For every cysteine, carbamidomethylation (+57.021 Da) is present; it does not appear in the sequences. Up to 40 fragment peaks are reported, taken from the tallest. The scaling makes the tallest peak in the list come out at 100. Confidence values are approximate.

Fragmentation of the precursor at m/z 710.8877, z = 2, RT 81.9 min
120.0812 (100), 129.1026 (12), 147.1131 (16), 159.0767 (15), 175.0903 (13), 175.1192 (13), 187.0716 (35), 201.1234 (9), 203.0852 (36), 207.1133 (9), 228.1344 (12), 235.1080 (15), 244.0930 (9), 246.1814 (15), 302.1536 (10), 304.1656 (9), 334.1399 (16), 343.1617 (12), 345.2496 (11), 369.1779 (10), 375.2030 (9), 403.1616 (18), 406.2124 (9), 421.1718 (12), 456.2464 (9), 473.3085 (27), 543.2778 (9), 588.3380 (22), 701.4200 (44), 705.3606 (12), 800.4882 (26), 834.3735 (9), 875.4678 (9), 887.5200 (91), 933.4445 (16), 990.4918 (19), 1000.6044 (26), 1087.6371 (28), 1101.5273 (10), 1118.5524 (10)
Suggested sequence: GEFSLSVLDGAVVK
Assignment confidence: almost certain
Elemental formula: C64H105N15O21; Calculated mass: 1419.7609 Da; Share of listed intensity explained: 73%; Source protein: Tyrosine-protein kinase FRK (FRK, P42685); Location: 150-163; Protein's organism: Homo sapiens
Matched peaks: 147.1131 -> y1+ +K, 246.1814 -> y2+ +V, 345.2496 -> y3+ +V, 473.3085 -> y5+ +GA, 588.3380 -> y6+ +D, 701.4200 -> y7+ +L, 800.4882 -> y8+ +V, 887.5200 -> y9+ +S, 1000.6044 -> y10+ +L, 1087.6371 -> y11+ +S, 187.0716 -> b2+ +GE, 334.1399 -> b3+ +F, 421.1718 -> b4+ +S, 129.1026 -> y1-H2O+, 403.1616 -> b4-H2O+, 159.0767 -> a2+, 201.1234 -> internal-SL, 207.1133 -> internal-FS-CO, 228.1344 -> internal-GAV, 235.1080 -> internal-FS, 244.0930 -> internal-DGA, 343.1617 -> internal-DGAV, 120.0812 -> immonium F

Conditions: Source organism: Homo sapiens. The sample: material: kidney tissue; method: LC-MS/MS, Q Exactive HF. Digestion was done with trypsin. The spectra were recorded with HCD fragmentation.